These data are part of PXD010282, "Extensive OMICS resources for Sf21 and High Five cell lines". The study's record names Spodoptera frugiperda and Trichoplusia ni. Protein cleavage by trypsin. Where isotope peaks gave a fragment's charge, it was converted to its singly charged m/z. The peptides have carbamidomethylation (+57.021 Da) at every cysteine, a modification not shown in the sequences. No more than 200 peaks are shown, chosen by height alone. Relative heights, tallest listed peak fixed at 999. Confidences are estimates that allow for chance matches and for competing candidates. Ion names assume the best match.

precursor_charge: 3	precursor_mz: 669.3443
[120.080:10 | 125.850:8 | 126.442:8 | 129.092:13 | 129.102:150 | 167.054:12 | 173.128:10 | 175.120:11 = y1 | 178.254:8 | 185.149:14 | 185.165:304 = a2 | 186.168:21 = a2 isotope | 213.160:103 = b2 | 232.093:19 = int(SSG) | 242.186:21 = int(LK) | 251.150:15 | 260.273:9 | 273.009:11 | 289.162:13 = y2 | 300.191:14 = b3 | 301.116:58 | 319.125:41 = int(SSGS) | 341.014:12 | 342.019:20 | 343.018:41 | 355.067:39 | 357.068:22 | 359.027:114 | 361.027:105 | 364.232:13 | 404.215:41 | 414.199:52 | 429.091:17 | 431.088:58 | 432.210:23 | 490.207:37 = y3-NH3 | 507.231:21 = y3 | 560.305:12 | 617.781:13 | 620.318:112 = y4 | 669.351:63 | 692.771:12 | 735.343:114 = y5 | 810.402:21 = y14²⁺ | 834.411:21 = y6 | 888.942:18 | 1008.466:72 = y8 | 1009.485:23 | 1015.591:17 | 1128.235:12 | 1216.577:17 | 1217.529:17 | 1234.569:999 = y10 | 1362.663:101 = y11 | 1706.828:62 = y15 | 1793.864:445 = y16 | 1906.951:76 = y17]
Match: VLSSGSLKPESSVDIW(diox)NR 90%
Theoretical neutral mass: 2005.0116 Da | Matched intensity: 71% | Backbone bonds with an ion: 13 of 17 | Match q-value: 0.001 | From protein: Protein suppressor of forked (LOC113502731, A0A7E5WIN8) | Location: 469-486 | Organism: Trichoplusia ni | Observed mass: 2005.011 Da | Residues whose order the peaks leave open: G5-L7, P9-E10